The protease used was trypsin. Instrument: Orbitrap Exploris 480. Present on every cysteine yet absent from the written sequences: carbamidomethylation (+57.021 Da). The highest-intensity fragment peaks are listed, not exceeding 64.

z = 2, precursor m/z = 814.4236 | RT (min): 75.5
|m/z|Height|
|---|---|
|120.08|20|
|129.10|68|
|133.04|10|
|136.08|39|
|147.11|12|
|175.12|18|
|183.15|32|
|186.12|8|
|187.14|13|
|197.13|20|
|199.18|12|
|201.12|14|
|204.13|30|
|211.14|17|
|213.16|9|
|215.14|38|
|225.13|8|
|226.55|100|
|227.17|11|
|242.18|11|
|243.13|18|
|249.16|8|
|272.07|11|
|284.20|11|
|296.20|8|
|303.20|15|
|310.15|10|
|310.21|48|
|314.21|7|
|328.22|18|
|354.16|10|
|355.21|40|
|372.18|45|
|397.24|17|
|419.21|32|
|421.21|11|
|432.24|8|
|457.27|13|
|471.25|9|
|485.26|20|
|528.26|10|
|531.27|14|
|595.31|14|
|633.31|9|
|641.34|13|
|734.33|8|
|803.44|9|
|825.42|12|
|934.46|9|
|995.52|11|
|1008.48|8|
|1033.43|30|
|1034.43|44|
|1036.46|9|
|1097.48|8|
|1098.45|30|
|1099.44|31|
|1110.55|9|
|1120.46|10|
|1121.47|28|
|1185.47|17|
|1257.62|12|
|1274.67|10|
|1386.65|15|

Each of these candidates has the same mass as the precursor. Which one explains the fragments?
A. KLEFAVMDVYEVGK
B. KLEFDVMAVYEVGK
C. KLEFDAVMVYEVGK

KLEFDAVMVYEVGK, choice C. Matches (b and y ions) = 10 for A, 11 for B and 13 for C.

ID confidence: 0.99
Matched peaks:
120.08: F immonium
129.10: y1-H2O
136.08: Y immonium
147.11: y1
186.12: y2-H2O
204.13: y2
242.18: b2
303.20: y3
432.24: y4
595.31: y5
803.44: b7
825.42: y7
934.46: b8
995.52: y9
1110.55: y10
1257.62: y11
1386.65: y12